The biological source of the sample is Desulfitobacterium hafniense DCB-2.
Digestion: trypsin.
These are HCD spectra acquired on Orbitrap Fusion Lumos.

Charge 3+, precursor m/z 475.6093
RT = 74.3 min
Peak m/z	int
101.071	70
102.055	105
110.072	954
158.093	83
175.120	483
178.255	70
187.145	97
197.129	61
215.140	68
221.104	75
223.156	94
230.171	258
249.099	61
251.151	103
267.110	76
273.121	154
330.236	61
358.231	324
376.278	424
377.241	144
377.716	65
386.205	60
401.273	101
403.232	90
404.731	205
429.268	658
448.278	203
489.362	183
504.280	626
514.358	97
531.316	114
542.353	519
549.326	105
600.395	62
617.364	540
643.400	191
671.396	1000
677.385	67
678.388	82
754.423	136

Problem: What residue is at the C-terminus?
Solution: Arginine (R)

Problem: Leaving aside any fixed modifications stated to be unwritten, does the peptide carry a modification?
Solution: Affirmative: a TMT 6/10/11-plex tag on the N-terminus.

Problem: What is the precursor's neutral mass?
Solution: 1423.806 Da, found by subtracting 1.00728 from the m/z and multiplying the difference by 3.

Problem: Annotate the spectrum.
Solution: y1 = 175.120 | y3 = 403.232 | y4 = 504.280 | y5 = 617.364 | y6 = 754.423 | y6^2 = 377.716 | b1 = 358.231 | b2 = 429.268 | b3 = 542.353 | b4 = 671.396 | b5^2 = 404.731 | y1-NH3 = 158.093 | y2-NH3 = 273.121 | y3-NH3 = 386.205 | a1 = 330.236 | a2 = 401.273 | a3 = 514.358 | a4 = 643.400 | int. LT-CO = 187.145 | int. LT-H2O = 197.129 | int. LT = 215.140 | int. HL-CO = 223.156 | int. EH-H2O = 249.099 | int. HL = 251.151 | int. EH = 267.110 | immonium Q = 101.071 | immonium E = 102.055 | immonium H = 110.072 | tag ion = 230.171

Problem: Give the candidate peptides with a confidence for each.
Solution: [TMT6plex]-QALEHLTLDR
Reliability: very strong, 99%
Could also be: none in contention

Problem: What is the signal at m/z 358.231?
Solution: The annotation at m/z 358.231 is b1, which stands for the first residue (Q), charge 1+.

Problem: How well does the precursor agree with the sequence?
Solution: The theoretical m/z is 475.6068, which gives an error of +5.2 ppm.

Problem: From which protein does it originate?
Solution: Argininosuccinate synthase (argG, B8FWX2), residues 284 to 293.